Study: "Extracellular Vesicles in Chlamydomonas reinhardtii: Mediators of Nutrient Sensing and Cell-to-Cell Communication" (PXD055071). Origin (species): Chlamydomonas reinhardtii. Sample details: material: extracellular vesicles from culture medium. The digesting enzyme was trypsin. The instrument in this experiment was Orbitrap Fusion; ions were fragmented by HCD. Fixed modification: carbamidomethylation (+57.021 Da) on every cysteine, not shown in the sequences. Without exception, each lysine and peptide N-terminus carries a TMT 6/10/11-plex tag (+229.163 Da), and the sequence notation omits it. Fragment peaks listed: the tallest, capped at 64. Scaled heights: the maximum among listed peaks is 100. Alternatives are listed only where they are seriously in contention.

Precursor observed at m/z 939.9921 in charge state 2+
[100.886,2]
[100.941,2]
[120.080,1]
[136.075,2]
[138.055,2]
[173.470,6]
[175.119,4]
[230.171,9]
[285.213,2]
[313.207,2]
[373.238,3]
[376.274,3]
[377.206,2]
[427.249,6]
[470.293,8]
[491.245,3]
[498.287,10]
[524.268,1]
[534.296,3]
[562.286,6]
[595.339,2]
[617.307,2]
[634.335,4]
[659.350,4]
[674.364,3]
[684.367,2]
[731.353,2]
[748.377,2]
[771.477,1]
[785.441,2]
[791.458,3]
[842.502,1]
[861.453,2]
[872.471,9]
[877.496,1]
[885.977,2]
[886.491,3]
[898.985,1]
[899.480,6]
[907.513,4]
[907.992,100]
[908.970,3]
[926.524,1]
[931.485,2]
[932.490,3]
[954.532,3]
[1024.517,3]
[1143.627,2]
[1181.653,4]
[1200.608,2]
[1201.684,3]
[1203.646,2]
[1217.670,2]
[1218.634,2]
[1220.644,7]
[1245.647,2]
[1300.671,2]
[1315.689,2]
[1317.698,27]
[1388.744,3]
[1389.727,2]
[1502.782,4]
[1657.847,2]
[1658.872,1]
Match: M(ox)NAPPVYLNPFTNR (high, 99%)
PTMs: oxidation on M1 | Calculated monoisotopic mass: 1877.9661 Da | Mass error: +1.9 ppm | Explained intensity: 71% | Backbone bonds with an ion: 9 of 13 | Source protein: Cytochrome c oxidase subunit (COX90, Q8LK22) | Location: 78-91 | Organism: Chlamydomonas reinhardtii | Order not fixed by the main ion series: P5-V6, P10-N13
Ions assigned: {"120.080": "F immonium", "136.075": "Y immonium", "175.119": "y1", "230.171": "whole tag", "377.206": "b1", "427.249": "b2-CH4SO", "491.245": "b2", "498.287": "b3-CH4SO", "534.296": "a3", "562.286": "b3", "595.339": "b4-CH4SO", "617.307": "y5-NH3", "634.335": "y5", "659.350": "b4", "731.353": "y6-NH3", "748.377": "y6", "791.458": "b6-CH4SO", "861.453": "y7", "907.992": "precursor-CH4SO++", "931.485": "precursor-NH3++", "954.532": "b7-CH4SO", "1024.517": "y8", "1181.653": "b9-CH4SO", "1220.644": "y10", "1245.647": "b9", "1300.671": "y11-NH3", "1317.698": "y11", "1388.744": "y12", "1502.782": "y13"}